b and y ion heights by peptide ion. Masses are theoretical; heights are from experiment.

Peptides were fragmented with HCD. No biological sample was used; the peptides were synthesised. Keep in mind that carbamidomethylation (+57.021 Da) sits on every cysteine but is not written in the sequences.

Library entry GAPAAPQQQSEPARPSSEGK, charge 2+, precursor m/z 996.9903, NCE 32
226.119: 20 b(3)
297.156: 27 b(4)
368.193: 32 b(5)
604.294: 12 y(6)
813.398: 100 y(15)²⁺
848.916: 31 y(16)²⁺
849.421: 25 b(9)
884.435: 5 y(17)²⁺
928.485: 34 y(9)
932.961: 91 y(18)²⁺
1065.496: 6 b(11)
1144.559: 14 y(11)
1272.618: 7 y(12)
1400.676: 12 y(13)
1625.788: 55 y(15)
1696.825: 8 y(16)

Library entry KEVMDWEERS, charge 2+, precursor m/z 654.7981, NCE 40
106.050: 2 y(1)
258.145: 23 b(2)
262.151: 36 y(2)
357.213: 16 b(3)
391.194: 60 y(3)
411.175: 2 y(6)²⁺
488.254: 3 b(4)
520.236: 15 y(4)
602.277: 2 b(9)²⁺
603.281: 3 b(5)
706.315: 100 y(5)
789.360: 1 b(6)
821.342: 32 y(6)
918.403: 1 b(7)
952.383: 47 y(7)
1047.445: 1 b(8)
1051.451: 52 y(8)
1180.494: 31 y(9)

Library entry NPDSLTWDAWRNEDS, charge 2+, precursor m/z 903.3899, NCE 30
212.103: 38 b(2)
327.130: 15 b(3)
414.162: 42 b(4)
527.246: 15 b(5)
620.263: 36 y(5)
628.294: 13 b(6)
806.343: 38 y(6)
846.368: 18 y(14)²⁺
877.380: 70 y(7)
992.407: 76 y(8)
1178.486: 93 y(9)
1279.534: 100 y(10)
1392.618: 28 y(11)
1479.650: 30 y(12)
1594.677: 11 y(13)

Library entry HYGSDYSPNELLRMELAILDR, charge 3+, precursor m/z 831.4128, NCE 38
175.119: 100 y(1)
290.146: 6 y(2)
301.130: 57 b(2)
403.230: 6 y(3)
671.897: 6 y(11)²⁺
700.435: 16 y(6)
841.967: 14 y(14)²⁺
885.483: 16 y(15)²⁺
960.518: 14 y(8)
967.014: 41 y(16)²⁺
1024.528: 8 y(17)²⁺
1068.044: 11 y(18)²⁺
1096.554: 65 y(19)²⁺
1178.086: 37 y(20)²⁺

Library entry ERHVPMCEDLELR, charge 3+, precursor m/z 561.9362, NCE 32
175.119: 10 y(1)
212.109: 3 b(3)²⁺
261.643: 10 b(4)²⁺
265.668: 1 y(4)²⁺
286.151: 9 b(2)
288.203: 25 y(2)
310.169: 33 b(5)²⁺
375.689: 7 b(6)²⁺
417.246: 12 y(3)
423.210: 34 b(3)
455.705: 6 b(7)²⁺
467.719: 5 y(7)²⁺
520.226: 3 b(8)²⁺
522.278: 100 b(4)
530.330: 23 y(4)
533.239: 1 y(8)²⁺
577.740: 8 b(9)²⁺
581.765: 40 y(9)²⁺
619.331: 1 b(5)
631.299: 2 y(10)²⁺
645.357: 31 y(5)
698.803: 2 b(11)²⁺
750.372: 14 b(6)
774.399: 34 y(6)
910.402: 2 b(7)
934.430: 62 y(7)
1039.445: 1 b(8)
1065.470: 20 y(8)
1154.472: 2 b(9)
1162.523: 12 y(9)

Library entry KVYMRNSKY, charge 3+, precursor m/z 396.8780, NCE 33
182.081: 86 y(1)
310.176: 7 y(2)
397.208: 10 y(3)
399.700: 32 y(6)²⁺
440.229: 19 b(7)²⁺
481.232: 44 y(7)²⁺
530.766: 22 y(8)²⁺
667.352: 18 y(5)
798.393: 100 y(6)
879.451: 51 b(7)
961.456: 45 y(7)